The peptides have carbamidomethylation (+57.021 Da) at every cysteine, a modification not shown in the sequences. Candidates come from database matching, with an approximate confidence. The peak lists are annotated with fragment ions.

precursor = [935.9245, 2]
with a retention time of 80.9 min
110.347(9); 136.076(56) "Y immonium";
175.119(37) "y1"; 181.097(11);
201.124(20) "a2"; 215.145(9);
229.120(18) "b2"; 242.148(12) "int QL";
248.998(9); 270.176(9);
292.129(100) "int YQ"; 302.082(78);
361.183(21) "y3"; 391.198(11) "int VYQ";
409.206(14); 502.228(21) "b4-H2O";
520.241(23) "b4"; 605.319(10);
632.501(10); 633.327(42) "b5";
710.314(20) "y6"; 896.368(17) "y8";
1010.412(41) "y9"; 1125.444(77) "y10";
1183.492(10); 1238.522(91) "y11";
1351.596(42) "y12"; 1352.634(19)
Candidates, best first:
1. EVYQLIDNGESFDADR	high
Mods: none | Theoretical neutral mass: 1869.8381 Da | Matched intensity: 78% | Cleavages seen: 9 of 15 | Protein match: Oligopeptidase F (BSQ49_00910, A0A3S6QM91) | Protein positions: 466-481 | Taxon: Liquorilactobacillus hordei | Observed mass: 1869.834 Da | Stretches of unproven order: E1-V2, Y3-Q4, G9-E10, S11-D13, A14-D15

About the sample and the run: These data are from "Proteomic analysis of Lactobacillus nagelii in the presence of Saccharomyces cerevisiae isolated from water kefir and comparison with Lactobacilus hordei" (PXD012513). Recorded for this sample: organism: Liquorilactobacillus hordei; strain: TMW 1.1822; material: whole culture cells; treatment: none (single culture); time: 10 hour; medium: water kefir medium. Peptides were produced with trypsin as the protease. Tandem mass spectra were obtained on Q Exactive HF by means of HCD fragmentation.